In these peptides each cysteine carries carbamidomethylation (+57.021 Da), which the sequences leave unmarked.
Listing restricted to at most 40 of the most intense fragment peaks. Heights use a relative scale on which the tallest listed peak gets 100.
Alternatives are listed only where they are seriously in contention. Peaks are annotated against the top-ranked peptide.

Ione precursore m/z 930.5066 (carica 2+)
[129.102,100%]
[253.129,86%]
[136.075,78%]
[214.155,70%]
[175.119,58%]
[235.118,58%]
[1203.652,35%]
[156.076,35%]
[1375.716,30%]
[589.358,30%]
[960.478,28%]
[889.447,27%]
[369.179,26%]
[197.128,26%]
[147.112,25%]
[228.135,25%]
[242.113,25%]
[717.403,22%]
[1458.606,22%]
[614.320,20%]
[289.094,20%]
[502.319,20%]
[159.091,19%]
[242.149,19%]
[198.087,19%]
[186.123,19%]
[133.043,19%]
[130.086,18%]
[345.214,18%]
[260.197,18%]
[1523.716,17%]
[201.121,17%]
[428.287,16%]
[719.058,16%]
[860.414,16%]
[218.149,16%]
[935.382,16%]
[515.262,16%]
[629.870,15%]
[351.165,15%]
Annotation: 147.112 y1, 260.197 y2, 502.319 y4, 589.358 y5, 717.403 y6, 1203.652 y11, 1375.716 y13, 242.149 b2, 129.102 y1-H2O, 130.086 y1-NH3, 369.179 b4-NH3, 214.155 a2
Hits:
  QLGSVATGSTLQQSLELK - 0.90
PTMs: none; Mass error: -0.7 ppm; Share of listed intensity explained: 35%; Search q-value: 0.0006; Protein match: Gamma-tubulin complex component 2 (TUBGCP2, Q9BSJ2); Neutral mass: 1858.999 Da; Residues the ladder does not order: Q1-L2, G3-V5, A6-T7, G8-Q12, L15-E16

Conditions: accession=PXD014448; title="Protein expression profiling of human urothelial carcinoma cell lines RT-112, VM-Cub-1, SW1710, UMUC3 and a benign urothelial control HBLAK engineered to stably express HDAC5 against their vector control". organism=Homo sapiens. The study examines how stable lentiviral overexpression of HDAC5 changes the proteome of four urothelial carcinoma cell lines (RT112, VM-Cub-1, SW1710, UM-UC-3), each compared with its vector-only control. A benign immortalized urothelial cell line (HBLAK) with vector only was included as a non-cancerous reference. Recorded for this sample: strain: VM-CUB-1; material: cultured cells; genotype: HDAC5 overexpression (lentiviral); health: urothelial carcinoma; medium: DMEM GlutaMAX with 10% fetal calf serum. The digesting enzyme was trypsin. The fragmentation method was HCD, and the measurements were made on Q Exactive.